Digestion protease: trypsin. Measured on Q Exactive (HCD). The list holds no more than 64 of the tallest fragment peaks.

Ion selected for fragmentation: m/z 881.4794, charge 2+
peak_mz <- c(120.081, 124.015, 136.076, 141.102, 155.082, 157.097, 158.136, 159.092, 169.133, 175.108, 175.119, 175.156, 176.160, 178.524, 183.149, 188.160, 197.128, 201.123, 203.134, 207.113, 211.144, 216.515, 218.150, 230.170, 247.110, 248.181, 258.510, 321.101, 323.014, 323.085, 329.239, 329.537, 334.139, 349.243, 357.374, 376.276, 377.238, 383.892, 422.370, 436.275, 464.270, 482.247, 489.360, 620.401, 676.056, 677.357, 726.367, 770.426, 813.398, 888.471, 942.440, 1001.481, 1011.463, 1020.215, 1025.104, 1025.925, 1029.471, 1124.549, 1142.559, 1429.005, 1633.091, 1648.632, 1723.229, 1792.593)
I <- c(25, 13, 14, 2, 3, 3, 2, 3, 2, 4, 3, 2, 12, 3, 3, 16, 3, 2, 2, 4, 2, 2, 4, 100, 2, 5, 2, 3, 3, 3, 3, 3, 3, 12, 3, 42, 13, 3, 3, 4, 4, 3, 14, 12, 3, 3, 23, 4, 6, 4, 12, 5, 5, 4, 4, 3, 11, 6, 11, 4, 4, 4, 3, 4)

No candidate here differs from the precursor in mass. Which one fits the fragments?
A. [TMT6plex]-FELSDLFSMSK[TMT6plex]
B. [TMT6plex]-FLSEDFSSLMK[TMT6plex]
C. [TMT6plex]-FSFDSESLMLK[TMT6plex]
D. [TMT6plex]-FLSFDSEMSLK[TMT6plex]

Option C. Matched b and y fragment ions: 2 for A, 4 for B, 10 for C and 3 for D.

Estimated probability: 0.99
Annotated peaks: 230.170 = cleaved tag; 376.276 = y1; 120.081 = immonium F; 726.367 = b4; 489.360 = y2; 377.238 = b1; 349.243 = a1; 942.440 = b6; 620.401 = y3; 1029.471 = b7; 1142.559 = b8; 1124.549 = b8-H2O; 813.398 = b5; 1001.481 = a7; 1011.463 = b7-H2O; 436.275 = a2; 464.270 = b2; 201.123 = SL internal